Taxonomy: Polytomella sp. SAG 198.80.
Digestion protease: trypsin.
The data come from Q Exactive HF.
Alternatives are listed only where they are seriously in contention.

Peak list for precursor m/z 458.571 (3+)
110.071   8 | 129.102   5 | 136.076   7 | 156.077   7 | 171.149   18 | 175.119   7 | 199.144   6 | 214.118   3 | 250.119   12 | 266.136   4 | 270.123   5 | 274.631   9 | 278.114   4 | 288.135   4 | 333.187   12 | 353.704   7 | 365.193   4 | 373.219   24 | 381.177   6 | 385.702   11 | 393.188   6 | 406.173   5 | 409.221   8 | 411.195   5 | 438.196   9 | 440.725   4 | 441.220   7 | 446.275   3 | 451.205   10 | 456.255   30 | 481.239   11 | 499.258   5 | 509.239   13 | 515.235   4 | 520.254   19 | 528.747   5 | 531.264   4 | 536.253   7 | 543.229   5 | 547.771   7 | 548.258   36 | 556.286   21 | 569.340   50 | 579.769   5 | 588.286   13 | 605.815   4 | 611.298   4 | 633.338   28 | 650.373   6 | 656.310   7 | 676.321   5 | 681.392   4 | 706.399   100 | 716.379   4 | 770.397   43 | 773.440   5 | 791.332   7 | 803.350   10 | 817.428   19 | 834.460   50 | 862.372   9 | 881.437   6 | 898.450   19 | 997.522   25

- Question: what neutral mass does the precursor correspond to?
  Neutral mass: 1372.691 Da; formula: (m/z − 1.00728) × 3.

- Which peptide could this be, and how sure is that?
  1. VVNYQHLM(+15.99)PTR (prob. 99%)

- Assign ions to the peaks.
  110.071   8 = Imm-H | 129.102   5 = ? | 136.076   7 = Imm-Y | 156.077   7 = ? | 171.149   18 = a2 | 175.119   7 = y1 | 199.144   6 = b2 | 214.118   3 = ? | 250.119   12 = ? | 266.136   4 = ? | 270.123   5 = ? | 274.631   9 = ? | 278.114   4 = ? | 288.135   4 = ? | 333.187   12 = ? | 353.704   7 = y6-CH4SO 2+ | 365.193   4 = ? | 373.219   24 = y3 | 381.177   6 = ? | 385.702   11 = y6 2+ | 393.188   6 = ? | 406.173   5 = int(NYQ) | 409.221   8 = ? | 411.195   5 = ? | 438.196   9 = ? | 440.725   4 = y7-H2O 2+ | 441.220   7 = y7-NH3 2+ | 446.275   3 = ? | 451.205   10 = ? | 456.255   30 = y4-CH4SO | 481.239   11 = ? | 499.258   5 = ? | 509.239   13 = ? | 515.235   4 = ? | 520.254   19 = y4 | 528.747   5 = ? | 531.264   4 = y8 2+ | 536.253   7 = ? | 543.229   5 = int(NYQH) | 547.771   7 = ? | 548.258   36 = ? | 556.286   21 = y9-CH4SO 2+ | 569.340   50 = y5-CH4SO | 579.769   5 = y9-NH3 2+ | 588.286   13 = y9 2+ | 605.815   4 = ? | 611.298   4 = ? | 633.338   28 = y5 | 650.373   6 = ? | 656.310   7 = ? | 676.321   5 = ? | 681.392   4 = ? | 706.399   100 = y6-CH4SO | 716.379   4 = ? | 770.397   43 = y6 | 773.440   5 = ? | 791.332   7 = ? | 803.350   10 = ? | 817.428   19 = ? | 834.460   50 = y7-CH4SO | 862.372   9 = ? | 881.437   6 = y7-NH3 | 898.450   19 = y7 | 997.522   25 = y8-CH4SO

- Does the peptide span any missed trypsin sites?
  Missed cleavages: none.

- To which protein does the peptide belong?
  60S ribosomal protein L27 (PPAR00522_LOCUS6452, A0A7S0YD97, Polytomella parva), residues 73 to 83.

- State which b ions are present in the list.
  b2.